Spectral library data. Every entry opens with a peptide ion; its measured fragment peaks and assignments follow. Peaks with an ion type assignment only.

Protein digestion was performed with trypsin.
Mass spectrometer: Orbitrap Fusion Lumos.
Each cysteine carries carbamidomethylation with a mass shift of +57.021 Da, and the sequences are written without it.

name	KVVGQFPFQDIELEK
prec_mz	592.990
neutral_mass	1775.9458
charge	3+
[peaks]
101.070 : 9.3 Q immonium
120.081 : 68.7 F immonium
129.102 : 20.2 y1-18
130.086 : 8.1 y1-17
147.113 : 12.5 y1
186.087 : 8.0 internal-GQ
217.134 : 22.5 internal-FP-28
243.133 : 6.8 internal-IE
245.128 : 10.2 internal-FP
258.143 : 7.2 y2-18
276.155 : 6.9 y2
285.156 : 12.7 internal-VGQ
327.238 : 8.3 b3
358.161 : 10.4 internal-DIE
373.186 : 8.4 internal-QFP
389.239 : 15.0 y3
432.225 : 11.5 internal-VGQF
484.322 : 5.2 a5
488.214 : 7.8 internal-PFQD
495.292 : 13.7 b5-17
500.268 : 5.5 y4-18
512.318 : 43.2 b5
518.284 : 19.7 y4
642.364 : 12.6 b6-17
659.386 : 100.0 b6
746.391 : 50.4 y6
856.443 : 7.2 y7-18
857.423 : 31.6 y7-17
874.450 : 47.3 y7
903.505 : 11.7 b8
1021.519 : 37.2 y8
1118.576 : 60.6 y9
//
Conf.: almost certain

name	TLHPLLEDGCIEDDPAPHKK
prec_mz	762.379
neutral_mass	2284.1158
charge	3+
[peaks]
110.071 : 36.8 H immonium
129.102 : 4.4 y1-18
133.043 : 10.5 C(cam) immonium
147.112 : 4.7 y1
183.149 : 7.7 internal-PL-28
187.144 : 6.1 a2
211.144 : 10.3 internal-PL
235.119 : 14.4 internal-HP
266.159 : 4.2 internal-HK
275.207 : 8.3 y2
324.230 : 4.9 internal-PLL
334.188 : 8.0 b3-18
352.197 : 45.0 b3
363.213 : 14.2 internal-PHK
403.206 : 5.1 internal-PAPH
412.266 : 6.9 y3
453.271 : 5.4 internal-PLLE
509.319 : 49.4 y4
531.303 : 14.1 internal-PAPHK
562.334 : 7.7 b5
568.297 : 7.8 internal-PLLED
580.355 : 5.1 y5
675.420 : 9.8 b6
677.408 : 100.0 y6
792.435 : 12.5 y7
804.464 : 8.8 b7
907.458 : 18.3 y8
919.483 : 12.1 b8
976.505 : 12.7 b9
1018.489 : 6.8 y9-18
1036.505 : 36.6 y9
1108.541 : 6.6 a10
1136.537 : 25.7 b10
1149.589 : 10.5 y10
1933.932 : 26.3 y17
//
Conf.: almost certain

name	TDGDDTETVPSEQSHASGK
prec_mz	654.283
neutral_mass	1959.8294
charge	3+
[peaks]
173.056 : 3.2 internal-DG
185.092 : 3.2 internal-PS
189.087 : 9.2 a2
213.087 : 3.2 internal-TE-18
217.082 : 12.9 b2
231.097 : 4.1 internal-TE
288.083 : 3.1 internal-DGD
291.166 : 5.1 y3
314.134 : 5.8 internal-PSE
362.204 : 4.0 y4
371.118 : 3.5 b4-18
389.130 : 5.3 b4
486.145 : 3.1 b5-18
499.260 : 5.8 y5
504.157 : 4.3 b5
586.294 : 7.4 y6
587.193 : 3.1 b6-18
648.274 : 2.6 precursor-18^3
666.284 : 4.9 internal-PSEQSH
714.351 : 4.8 y7
716.235 : 4.4 b7-18
817.282 : 7.7 b8-18
843.396 : 6.5 y8
930.427 : 16.2 y9
1009.465 : 12.4 y10-18
1027.479 : 100.0 y10
1126.544 : 6.4 y11
//
Conf.: almost certain

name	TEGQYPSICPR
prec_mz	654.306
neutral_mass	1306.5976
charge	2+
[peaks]
136.076 : 3.9 Y immonium
175.119 : 9.4 y1
203.102 : 15.3 a2
231.097 : 18.4 b2
272.171 : 3.9 y2
288.118 : 3.5 b3
416.177 : 7.2 b4
432.201 : 5.8 y3
632.316 : 7.3 y5
729.370 : 100.0 y6
892.433 : 30.7 y7
1077.513 : 22.4 y9
//
Conf.: almost certain

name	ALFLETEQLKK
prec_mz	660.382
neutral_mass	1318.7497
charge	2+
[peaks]
120.081 : 76.4 F immonium
129.102 : 12.4 y1-18
130.086 : 5.2 y1-17
147.113 : 10.5 y1
157.133 : 66.8 a2
185.128 : 46.6 b2
215.139 : 2.7 internal-LE-28
233.165 : 38.2 internal-LF-28
242.186 : 4.8 internal-LK
243.133 : 4.0 internal-LE
258.108 : 3.4 internal-EQ
261.159 : 22.9 internal-LF
275.207 : 14.8 y2
332.196 : 42.7 b3
359.155 : 11.9 internal-TEQ
388.291 : 9.9 y3
390.201 : 5.8 internal-FLE
445.283 : 2.9 b4
472.236 : 8.0 internal-TEQL
488.197 : 6.6 internal-ETEQ
499.321 : 4.2 y4-17
516.350 : 10.9 y4
645.393 : 11.6 y5
746.440 : 47.8 y6
857.471 : 27.3 y7-18
875.482 : 100.0 y7
970.549 : 6.4 y8-18
988.565 : 92.2 y8
1117.624 : 10.1 y9-18
1135.634 : 91.1 y9
1248.718 : 5.4 y10
1319.756 : 13.0 precursor
//
Conf.: almost certain

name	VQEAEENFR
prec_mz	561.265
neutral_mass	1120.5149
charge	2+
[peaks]
102.055 : 1.2 E immonium
175.118 : 4.7 y1
200.139 : 2.3 a2
201.087 : 2.4 internal-EA
211.107 : 15.4 b2-17
228.134 : 23.3 b2
230.114 : 1.5 internal-QE-28
240.098 : 1.2 internal-QE-18
258.108 : 3.3 internal-QE
305.159 : 1.5 y2-17
322.187 : 2.9 y2
329.143 : 1.9 internal-QEA
357.177 : 5.6 b3
419.203 : 2.0 y3-17
436.230 : 9.0 y3
565.271 : 16.7 y4
676.306 : 2.9 y5-18
677.294 : 1.2 y5-17
694.314 : 17.2 y5
747.334 : 1.8 y6-18
765.351 : 39.6 y6
876.381 : 13.6 y7-18
894.393 : 100.0 y7
1004.441 : 29.1 y8-18
1005.423 : 21.3 y8-17
1022.450 : 5.2 y8
//
Conf.: almost certain